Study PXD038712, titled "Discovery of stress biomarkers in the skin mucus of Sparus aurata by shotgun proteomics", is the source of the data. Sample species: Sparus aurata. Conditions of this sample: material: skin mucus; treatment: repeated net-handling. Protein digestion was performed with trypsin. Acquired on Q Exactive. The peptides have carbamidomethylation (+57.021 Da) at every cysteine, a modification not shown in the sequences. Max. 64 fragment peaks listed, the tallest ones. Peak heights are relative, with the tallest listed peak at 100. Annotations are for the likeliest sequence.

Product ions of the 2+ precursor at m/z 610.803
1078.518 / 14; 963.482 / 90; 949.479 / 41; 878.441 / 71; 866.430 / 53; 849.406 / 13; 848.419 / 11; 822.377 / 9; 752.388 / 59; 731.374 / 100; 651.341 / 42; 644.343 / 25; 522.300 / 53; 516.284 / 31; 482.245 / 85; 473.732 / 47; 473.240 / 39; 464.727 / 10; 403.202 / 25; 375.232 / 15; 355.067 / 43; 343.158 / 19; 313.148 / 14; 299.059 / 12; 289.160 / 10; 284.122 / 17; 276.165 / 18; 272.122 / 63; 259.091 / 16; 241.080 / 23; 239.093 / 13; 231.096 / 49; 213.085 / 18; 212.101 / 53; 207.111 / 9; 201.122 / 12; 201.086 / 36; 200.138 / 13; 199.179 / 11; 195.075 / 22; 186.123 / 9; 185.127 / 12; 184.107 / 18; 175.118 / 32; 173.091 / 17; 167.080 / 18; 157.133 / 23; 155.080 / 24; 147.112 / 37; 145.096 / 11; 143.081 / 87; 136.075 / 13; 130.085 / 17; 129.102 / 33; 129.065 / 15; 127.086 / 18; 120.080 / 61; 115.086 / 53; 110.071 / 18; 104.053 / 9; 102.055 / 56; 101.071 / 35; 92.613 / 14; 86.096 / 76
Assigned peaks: 731.374 -> y6; 143.081 -> b2; 86.096 -> imm L/I; 878.441 -> y7; 272.122 -> b3; 120.080 -> imm F; 102.055 -> imm E; 115.086 -> a2; 949.479 -> y8; 101.071 -> imm Q; 175.118 -> y1; 516.284 -> y4; 644.343 -> y5; 403.202 -> y3; 343.158 -> b4; 1078.518 -> y9; 289.160 -> y2
Peptide call: AAEAFSQLNNR [secure, 99%]
Mods: none
Chemical formula: C51H81N17O18
Theoretical neutral mass: 1219.5945 Da
Explained intensity: 40%
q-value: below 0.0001
Protein's organism: Sparus aurata
Measured neutral mass: 1219.591 Da
Order taken from the database: none